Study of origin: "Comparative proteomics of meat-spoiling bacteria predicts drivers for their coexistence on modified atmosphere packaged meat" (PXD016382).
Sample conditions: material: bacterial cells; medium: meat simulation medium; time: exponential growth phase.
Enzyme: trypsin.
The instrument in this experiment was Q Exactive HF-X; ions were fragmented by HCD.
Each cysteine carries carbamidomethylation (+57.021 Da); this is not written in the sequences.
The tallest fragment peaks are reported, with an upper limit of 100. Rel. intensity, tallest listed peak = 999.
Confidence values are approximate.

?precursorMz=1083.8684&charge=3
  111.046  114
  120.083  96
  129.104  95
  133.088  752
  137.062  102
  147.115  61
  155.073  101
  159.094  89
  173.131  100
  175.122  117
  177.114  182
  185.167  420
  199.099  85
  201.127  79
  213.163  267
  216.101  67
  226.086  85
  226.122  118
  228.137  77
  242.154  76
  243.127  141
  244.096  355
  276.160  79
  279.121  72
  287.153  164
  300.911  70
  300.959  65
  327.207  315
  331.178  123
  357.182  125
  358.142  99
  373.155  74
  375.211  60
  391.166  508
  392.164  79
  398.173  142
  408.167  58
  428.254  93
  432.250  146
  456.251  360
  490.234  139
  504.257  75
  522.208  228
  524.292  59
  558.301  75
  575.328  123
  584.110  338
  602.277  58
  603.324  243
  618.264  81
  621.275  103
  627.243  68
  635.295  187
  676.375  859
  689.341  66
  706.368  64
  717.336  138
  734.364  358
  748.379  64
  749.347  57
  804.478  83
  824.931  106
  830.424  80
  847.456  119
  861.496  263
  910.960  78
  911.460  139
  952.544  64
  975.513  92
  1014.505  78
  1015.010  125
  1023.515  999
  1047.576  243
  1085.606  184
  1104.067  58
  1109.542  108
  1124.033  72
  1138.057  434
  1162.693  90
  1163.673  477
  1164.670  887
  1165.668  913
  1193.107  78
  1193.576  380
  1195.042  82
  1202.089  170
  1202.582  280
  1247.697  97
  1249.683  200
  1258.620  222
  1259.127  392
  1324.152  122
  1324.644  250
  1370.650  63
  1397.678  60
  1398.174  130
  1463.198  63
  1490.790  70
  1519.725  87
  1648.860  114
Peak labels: y1 147.115 | y2 276.160 | y4 432.250 | y6 676.375 | y7 804.478 | y8 861.496 | y9 1047.576 | y9^2 524.292 | y11 1247.697 | y14 1490.790 | y16 1648.860 | y16^2 824.931 | y18^2 910.960 | y20^2 1023.515 | y22^2 1109.542 | y23^2 1138.057 | y24^2 1202.089 | y25^2 1258.620 | y26^2 1324.152 | y27^2 1397.678 | b2 213.163 | b3 327.207 | b4 456.251 | b5 603.324 | b6 734.364 | b7 847.456 | b8 975.513 | y1-H2O 129.104 | y20-NH3^2 1015.010 | y24-NH3^2 1193.576 | b6-NH3 717.336 | b7-NH3 830.424 | a2 185.167 | a4 428.254 | a5 575.328 | a6 706.368 | int. GTG 216.101 | int. GGE-H2O 226.086 | int. GGE 244.096 | int. INE 357.182 | int. QGGD 358.142 | int. NEF-H2O 373.155 | int. NEF 391.166 | int. GDPQ 398.173 | int. EFM 408.167 | int. NEFM 522.208 | imm. F 120.083 | imm. W 159.094 | y18^2 M+1 911.460 | y24^2 M+1 1202.582 | y25^2 M+1 1259.127 | y26^2 M+1 1324.644 | y27^2 M+1 1398.174
Putative peptide: VINEFMIQGGDPQGN(+0.98)GTGGESIWGKPFGVEK
Match confidence: probable
PTMs: deamidation on N15
Formula: C144H217N37O47S
Error: +11.9 ppm
Matched intensity: 59%
Bond coverage: 20 of 30
Neutral mass: 3248.583 Da
Order not shown by the fragments: V1-I2, G10-D11, P12-Q13, G14-N15, G16-T17, G18-E20, S21-I22, P26-F27, G28-V29